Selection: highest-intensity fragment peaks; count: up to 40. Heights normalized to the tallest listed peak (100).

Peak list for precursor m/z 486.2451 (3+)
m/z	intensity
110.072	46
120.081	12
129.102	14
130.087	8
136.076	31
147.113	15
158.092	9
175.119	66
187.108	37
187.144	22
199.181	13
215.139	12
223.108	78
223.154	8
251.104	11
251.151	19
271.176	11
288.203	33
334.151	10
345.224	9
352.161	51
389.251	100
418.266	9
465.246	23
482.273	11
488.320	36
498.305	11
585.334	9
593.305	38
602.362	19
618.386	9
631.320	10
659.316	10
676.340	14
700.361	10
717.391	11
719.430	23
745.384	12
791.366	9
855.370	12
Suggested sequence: DVHLQM[Oxidation]DNVTIR (prob. 99%)
Elemental formula: C60H101N19O21S
Error: -0.4 ppm
Share of listed intensity explained: 68%
Bonds covered: 9 of 11
Annotated peaks:
110.072: H immonium
158.092: y1-17
175.119: y1
187.108: a2
187.144: internal-TI-28
215.139: internal-TI
223.154: internal-HL-28
251.151: internal-HL
271.176: y2-17
288.203: y2
334.151: b3-18
352.161: b3
389.251: y3
465.246: b4
488.320: y4
585.334: y5-17
593.305: b5
602.362: y5
676.340: b6-64
700.361: y6-17
717.391: y6
791.366: b7-64
855.370: b7

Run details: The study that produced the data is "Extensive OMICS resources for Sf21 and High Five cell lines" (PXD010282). The study covers Spodoptera frugiperda and Trichoplusia ni. Conditions of this sample: strain: Sf21; material: cells; extract: tryptic peptides, high pH reversed-phase prefractionated; method: MaxQuant Andromeda peak list, HCD FTMS. Peptides were produced with trypsin as the protease. Fragments with a clear isotope pattern were recalculated as singly charged ions.